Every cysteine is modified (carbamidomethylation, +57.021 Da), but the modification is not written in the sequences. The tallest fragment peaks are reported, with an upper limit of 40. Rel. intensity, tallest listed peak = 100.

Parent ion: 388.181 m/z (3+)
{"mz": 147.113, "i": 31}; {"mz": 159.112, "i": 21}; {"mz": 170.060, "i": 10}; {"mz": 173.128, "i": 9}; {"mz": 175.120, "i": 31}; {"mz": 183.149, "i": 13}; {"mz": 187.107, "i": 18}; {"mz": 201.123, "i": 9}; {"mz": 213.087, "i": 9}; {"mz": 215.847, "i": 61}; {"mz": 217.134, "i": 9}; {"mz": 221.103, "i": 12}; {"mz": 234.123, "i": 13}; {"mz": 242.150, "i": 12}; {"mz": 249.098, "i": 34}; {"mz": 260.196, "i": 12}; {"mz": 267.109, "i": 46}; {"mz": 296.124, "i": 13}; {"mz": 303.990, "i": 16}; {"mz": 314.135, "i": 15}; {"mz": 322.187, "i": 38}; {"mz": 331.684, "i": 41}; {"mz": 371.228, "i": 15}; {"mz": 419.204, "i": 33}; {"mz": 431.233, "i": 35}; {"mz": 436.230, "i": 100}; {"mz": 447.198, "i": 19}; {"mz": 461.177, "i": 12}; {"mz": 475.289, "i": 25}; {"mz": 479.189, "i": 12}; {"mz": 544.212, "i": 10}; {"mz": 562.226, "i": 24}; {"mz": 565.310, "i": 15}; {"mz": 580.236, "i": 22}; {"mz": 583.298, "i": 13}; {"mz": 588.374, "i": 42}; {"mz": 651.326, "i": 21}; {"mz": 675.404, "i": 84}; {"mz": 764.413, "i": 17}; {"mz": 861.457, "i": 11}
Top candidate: EHPDTFNFR (prob. 99%)
Mods: none
Elemental formula: C52H71N15O16
Calculated monoisotopic mass: 1161.5203 Da
Intensity explained: 40%
Bond coverage: 6 of 8
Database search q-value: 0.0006
Source protein: Prostaglandin F2 receptor negative regulator (PTGFRN, F1MT41)
Protein positions: 493-501
Protein's organism: Bos taurus
Identified fragments:
175.120	y1
249.098	b2-H2O
267.109	b2
296.124	int PDT-H2O
314.135	int PDT
322.187	y2
419.204	y3-NH3
436.230	y3
461.177	b4-H2O
479.189	b4
562.226	b5-H2O
580.236	b5
583.298	y4

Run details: Species of origin: Bos taurus. Recorded for this sample: material: testes parenchyma. Digestion of the proteins employed trypsin. MS/MS on Q Exactive, fragmentation by HCD.